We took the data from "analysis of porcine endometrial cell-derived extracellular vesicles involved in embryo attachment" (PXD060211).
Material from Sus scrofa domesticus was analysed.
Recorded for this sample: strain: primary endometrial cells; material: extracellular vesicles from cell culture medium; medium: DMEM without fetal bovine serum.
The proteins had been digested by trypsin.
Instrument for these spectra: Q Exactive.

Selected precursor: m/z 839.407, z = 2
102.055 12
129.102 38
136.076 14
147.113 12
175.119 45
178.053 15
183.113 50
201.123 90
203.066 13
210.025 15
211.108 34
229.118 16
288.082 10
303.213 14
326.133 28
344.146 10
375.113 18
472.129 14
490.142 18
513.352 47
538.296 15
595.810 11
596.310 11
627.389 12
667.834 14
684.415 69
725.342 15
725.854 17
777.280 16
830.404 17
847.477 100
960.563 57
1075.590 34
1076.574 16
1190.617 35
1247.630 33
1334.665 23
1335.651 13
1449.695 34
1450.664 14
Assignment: EVDSGN[Deamidated]DIYGNPIKR
Match confidence: 99%
Share of listed intensity explained: 78% | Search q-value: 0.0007 | Residues whose order the peaks leave open: E1-V2, P12-I13
Ion assignments: 102.055: a(1)+, 136.076: imm(Y), 175.119: y(1)+, 201.123: a(2)+, 203.066: int. DS, 211.108: b(2)-H2O+, 229.118: b(2)+, 288.082: int. GN[Deamidated]D, 303.213: y(2)+, 326.133: b(3)-H2O+, 344.146: b(3)+, 375.113: int. DSGN[Deamidated], 513.352: y(4)+, 538.296: y(9)++, 595.810: y(10)++, 596.310: y(10)++ iso1, 627.389: y(5)+, 667.834: y(12)++, 684.415: y(6)+, 725.342: y(13)++, 830.404: parent-H2O++, 847.477: y(7)+, 960.563: y(8)+, 1075.590: y(9)+, 1190.617: y(10)+, 1247.630: y(11)+, 1334.665: y(12)+, 1449.695: y(13)+